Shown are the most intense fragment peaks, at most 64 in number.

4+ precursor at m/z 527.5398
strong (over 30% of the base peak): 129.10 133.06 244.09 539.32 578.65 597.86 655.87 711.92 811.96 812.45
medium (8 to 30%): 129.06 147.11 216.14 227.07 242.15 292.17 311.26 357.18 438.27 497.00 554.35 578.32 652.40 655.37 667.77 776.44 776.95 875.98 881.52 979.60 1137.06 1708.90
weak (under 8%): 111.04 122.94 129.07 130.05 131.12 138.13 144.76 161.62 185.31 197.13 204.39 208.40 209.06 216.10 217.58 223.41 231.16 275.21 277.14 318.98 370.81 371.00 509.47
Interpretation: DQIQAELDSKVEVLTYKK
Certainty: 0.99
Modified residues: none; Molecular formula: C93H155N23O32; Calculated monoisotopic mass: 2106.1208 Da; Precursor error: +4.4 ppm; Intensity explained: 56%; Bond coverage: 13 of 17; Organism: Homo sapiens; Observed mass: 2106.130 Da; Residues the ladder does not order: D1-Q2, K10-V13
Peak assignments:
y1-H2O+ 129.10
y1+ 147.11
a2+ 216.10
int. SK 216.14
b2-NH3+ 227.07
int. QI 242.15
b2+ 244.09
y2+ 275.21
int. YK 292.17
b3+ 357.18
y3+ 438.27
y4+ 539.32
y9++ 554.35
y10++ 597.86
y5+ 652.40
y11++ 655.37
y12++ 711.92
y13++ 776.44
y14++ 811.96
y14++ M+1 812.45
y15++ 875.98

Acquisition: Biological source: Homo sapiens. Proteins were proteolysed with trypsin. Fragment ions were generated by HCD.